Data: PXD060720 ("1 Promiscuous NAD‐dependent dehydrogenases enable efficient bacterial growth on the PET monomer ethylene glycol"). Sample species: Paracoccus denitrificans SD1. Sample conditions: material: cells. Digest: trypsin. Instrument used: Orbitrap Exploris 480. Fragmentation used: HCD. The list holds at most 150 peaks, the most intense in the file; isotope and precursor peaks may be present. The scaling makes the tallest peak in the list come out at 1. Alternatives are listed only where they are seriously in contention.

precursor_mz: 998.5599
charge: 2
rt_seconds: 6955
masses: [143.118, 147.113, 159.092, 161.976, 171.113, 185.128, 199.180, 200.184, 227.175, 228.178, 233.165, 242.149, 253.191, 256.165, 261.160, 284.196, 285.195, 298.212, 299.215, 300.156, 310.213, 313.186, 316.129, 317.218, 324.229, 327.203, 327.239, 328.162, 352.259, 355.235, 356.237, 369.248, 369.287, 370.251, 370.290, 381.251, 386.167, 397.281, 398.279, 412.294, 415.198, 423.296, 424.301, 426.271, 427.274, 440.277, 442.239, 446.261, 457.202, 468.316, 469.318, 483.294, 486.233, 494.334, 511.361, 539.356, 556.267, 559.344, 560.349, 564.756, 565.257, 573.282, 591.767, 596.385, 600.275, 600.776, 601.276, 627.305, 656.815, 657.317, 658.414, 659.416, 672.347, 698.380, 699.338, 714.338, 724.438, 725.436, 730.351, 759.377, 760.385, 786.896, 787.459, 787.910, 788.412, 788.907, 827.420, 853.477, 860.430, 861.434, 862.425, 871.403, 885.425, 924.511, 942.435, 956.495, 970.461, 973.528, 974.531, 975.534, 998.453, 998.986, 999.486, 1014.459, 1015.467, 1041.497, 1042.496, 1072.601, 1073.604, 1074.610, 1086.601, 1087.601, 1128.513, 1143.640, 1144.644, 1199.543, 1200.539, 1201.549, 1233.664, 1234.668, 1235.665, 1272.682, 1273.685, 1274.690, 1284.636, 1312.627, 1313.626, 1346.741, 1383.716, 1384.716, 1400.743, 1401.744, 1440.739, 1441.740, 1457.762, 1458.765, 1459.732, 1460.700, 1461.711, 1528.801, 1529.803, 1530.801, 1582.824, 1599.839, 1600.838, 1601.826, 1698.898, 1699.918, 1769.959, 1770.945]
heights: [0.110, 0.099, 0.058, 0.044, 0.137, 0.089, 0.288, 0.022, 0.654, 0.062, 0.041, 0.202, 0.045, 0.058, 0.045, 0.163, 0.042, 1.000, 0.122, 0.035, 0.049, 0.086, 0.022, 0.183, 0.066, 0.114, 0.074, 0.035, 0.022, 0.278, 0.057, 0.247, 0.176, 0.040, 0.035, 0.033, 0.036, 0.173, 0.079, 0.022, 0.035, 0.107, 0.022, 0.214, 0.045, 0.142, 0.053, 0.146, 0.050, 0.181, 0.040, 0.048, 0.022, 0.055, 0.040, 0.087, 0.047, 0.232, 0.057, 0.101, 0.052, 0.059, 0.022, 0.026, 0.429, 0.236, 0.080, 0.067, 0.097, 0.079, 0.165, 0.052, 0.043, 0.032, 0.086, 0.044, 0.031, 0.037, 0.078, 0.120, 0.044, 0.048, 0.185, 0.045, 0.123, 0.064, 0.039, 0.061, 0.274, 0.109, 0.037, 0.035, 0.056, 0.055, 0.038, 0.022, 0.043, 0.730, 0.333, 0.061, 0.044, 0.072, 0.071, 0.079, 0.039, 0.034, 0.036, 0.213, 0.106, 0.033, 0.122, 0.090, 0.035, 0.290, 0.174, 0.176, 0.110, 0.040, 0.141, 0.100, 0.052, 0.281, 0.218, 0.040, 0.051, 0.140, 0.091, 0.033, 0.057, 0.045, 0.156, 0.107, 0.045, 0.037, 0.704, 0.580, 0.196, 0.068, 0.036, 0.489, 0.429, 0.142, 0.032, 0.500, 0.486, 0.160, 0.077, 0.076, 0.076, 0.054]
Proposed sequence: LLAVAAGQEAVWEVLEGLK (prob. 99%)
Precursor mass error: +0.6 ppm
Matched intensity: 64%
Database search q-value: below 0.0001
Protein's organism: Paracoccus denitrificans
Observed mass: 1995.105 Da
Residues the ladder does not order: G17-L18
Labelled peaks:
mz,ion
143.118,internal AV-CO
147.113,y1
159.092,immonium W
171.113,internal AV
185.128,internal LA
199.180,a2
200.184,a2 isotope
227.175,b2
228.178,b2 isotope
242.149,internal AVA
284.196,internal LAV
298.212,b3
299.215,b3 isotope
300.156,internal EAV
313.186,internal AVAA
316.129,internal WE
317.218,y3
328.162,internal AAGQ
355.235,internal LAVA
356.237,internal LAVA isotope
369.287,a4
370.290,a4 isotope
386.167,internal AGQE
397.281,b4
415.198,internal VWE
446.261,y4
468.316,b5
469.318,b5 isotope
486.233,internal EAVW
511.361,a6
539.356,b6
559.344,y5
560.349,y5 isotope
658.414,y6
659.416,y6 isotope
724.438,b8
787.459,y7
853.477,b9
924.511,b10
973.528,y8
974.531,y8 isotope
975.534,y8 2nd isotope
1072.601,y9
1073.604,y9 isotope
1074.610,y9 2nd isotope
1143.640,y10
1144.644,y10 isotope
1272.682,y11
1273.685,y11 isotope
1274.690,y11 2nd isotope
1383.716,y12-NH3
1384.716,y12-NH3 isotope
1400.743,y12
1401.744,y12 isotope
1440.739,y13-NH3
1441.740,y13-NH3 isotope
1457.762,y13
1458.765,y13 isotope
1528.801,y14
1529.803,y14 isotope
1530.801,y14 2nd isotope
1582.824,y15-NH3
1599.839,y15
1600.838,y15 isotope
1698.898,y16